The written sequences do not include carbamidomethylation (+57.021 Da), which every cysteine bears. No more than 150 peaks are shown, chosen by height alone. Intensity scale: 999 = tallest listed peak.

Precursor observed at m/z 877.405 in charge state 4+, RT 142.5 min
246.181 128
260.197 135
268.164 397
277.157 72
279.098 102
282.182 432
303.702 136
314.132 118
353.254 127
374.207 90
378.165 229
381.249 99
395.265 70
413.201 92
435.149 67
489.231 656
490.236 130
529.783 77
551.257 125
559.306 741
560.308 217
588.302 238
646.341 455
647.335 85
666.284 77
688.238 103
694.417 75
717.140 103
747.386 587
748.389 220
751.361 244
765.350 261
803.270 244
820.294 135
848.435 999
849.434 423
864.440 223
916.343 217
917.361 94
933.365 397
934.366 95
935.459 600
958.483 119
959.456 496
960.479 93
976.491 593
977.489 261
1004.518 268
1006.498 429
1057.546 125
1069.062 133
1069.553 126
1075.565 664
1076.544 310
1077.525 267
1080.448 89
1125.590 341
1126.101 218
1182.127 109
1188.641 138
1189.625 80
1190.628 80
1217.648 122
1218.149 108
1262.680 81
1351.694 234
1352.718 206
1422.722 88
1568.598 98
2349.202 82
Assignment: TMGDDWNLFDGDSNPLYDVYIVQTTSPSEVK
Conf.: fairly high
Modifications: none | Molecular formula: C155H228N36O55S | Calculated monoisotopic mass: 3505.5871 Da | Intensity explained: 61% | Cleavages seen: 13 of 30 | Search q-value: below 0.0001 | From protein: Cell division protein FtsX (ftsX, A0AAX1K357) | Residues: 121-151 | Species: Streptococcus mutans | Observed mass: 3505.591 Da | Stretches of unproven order: T1-N7, D10-N14, P15-V19, P27-E29, V30-K31
Matched peaks:
y2 +VK	246.181
y5 +PSE	559.306
y6 +S	646.341
y7 +T	747.386
y8 +T	848.435
y9 +Q	976.491
y10 +V	1075.565
y11 +I	1188.641
y12 +Y	1351.694
b7	820.294
b8 +L	933.365
b9 +F	1080.448
b14	1568.598
y9-H2O	958.483
y9-NH3	959.456
y10-H2O	1057.546
b6-H2O	688.238
b7-NH3	803.270
b8-NH3	916.343
int(YD)	279.098
int(PSE)	314.132
int(PLY)	374.207
int(YDV)	378.165
int(PSEV)	413.201
int(FDGD)	435.149
int(PLYD)	489.231
int(PLYDV)	588.302
int(PLYDVY)	751.361
int(PLYD) iso1	490.236
y5 iso1	560.308
y7 iso1	748.389
y8 iso1	849.434
b8 iso1	934.366
y9 iso1	977.489

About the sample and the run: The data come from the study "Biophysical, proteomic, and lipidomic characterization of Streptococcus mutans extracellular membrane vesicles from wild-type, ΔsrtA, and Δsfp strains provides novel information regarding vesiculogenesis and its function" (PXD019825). Sample from Streptococcus mutans serotype C. Conditions of this sample: material: cytoplasmic membrane; medium: Terleckyj defined medium; genotype: sfp deletion. Digestion protease: trypsin. Measured on Q Exactive HF.